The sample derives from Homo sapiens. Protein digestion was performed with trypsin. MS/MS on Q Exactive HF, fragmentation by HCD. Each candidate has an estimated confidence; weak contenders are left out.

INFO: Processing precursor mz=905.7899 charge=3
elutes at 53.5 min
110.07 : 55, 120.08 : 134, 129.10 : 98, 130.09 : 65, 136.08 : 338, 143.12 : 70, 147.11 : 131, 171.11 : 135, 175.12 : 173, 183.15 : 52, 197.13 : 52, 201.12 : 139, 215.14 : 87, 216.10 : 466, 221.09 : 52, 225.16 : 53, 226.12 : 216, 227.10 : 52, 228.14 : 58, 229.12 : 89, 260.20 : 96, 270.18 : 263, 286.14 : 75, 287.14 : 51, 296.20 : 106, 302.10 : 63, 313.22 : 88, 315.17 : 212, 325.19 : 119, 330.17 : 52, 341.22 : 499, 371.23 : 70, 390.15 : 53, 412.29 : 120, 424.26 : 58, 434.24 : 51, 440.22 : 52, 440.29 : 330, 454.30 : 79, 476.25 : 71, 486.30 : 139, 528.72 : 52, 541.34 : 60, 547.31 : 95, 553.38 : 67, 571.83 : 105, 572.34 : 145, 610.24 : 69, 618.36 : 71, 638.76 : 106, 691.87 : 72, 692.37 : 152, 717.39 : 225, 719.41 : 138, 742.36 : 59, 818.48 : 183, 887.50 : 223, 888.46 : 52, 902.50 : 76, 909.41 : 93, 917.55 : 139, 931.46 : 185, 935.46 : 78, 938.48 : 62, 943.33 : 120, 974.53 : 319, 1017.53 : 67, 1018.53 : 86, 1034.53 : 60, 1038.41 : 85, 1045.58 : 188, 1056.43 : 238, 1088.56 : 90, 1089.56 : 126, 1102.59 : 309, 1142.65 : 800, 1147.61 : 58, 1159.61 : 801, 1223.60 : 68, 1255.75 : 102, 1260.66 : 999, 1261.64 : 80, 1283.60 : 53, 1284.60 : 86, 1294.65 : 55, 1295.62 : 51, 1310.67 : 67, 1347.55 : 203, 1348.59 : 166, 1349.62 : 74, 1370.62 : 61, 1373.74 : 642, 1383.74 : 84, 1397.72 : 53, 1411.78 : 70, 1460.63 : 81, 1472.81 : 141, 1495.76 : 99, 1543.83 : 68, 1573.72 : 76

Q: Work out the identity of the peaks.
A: 175.12 y1 | 618.36 y6 | 719.41 y7 | 818.48 y8 | 917.55 y9 | 1142.65 y11 | 571.83 y11^2+ | 1255.75 y12 | 1056.43 b9 | 528.72 b9^2+ | 610.24 b10^2+ | 638.76 b11^2+ | 1347.55 b12 | 1460.63 b13 | 1573.72 b14 | 1038.41 b9-H2O | 325.19 internal PQV | 371.23 internal VVTA | 424.26 internal PQVV | 110.07 immonium H | 136.08 immonium Y | 572.34 y11^2+ isotope

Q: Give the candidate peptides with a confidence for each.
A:
- HPDYDEEGLYGAILPQVVTAGTITR	99%
Further peaks fit a co-eluting peptide: SQVFSTAADGQTQVEIK (2+, m/z 904.96): 147.11 y1 | 216.10 b2 | 260.20 y2 | 315.17 b3 | 902.50 y8 | 1017.53 y9 | 1088.56 y10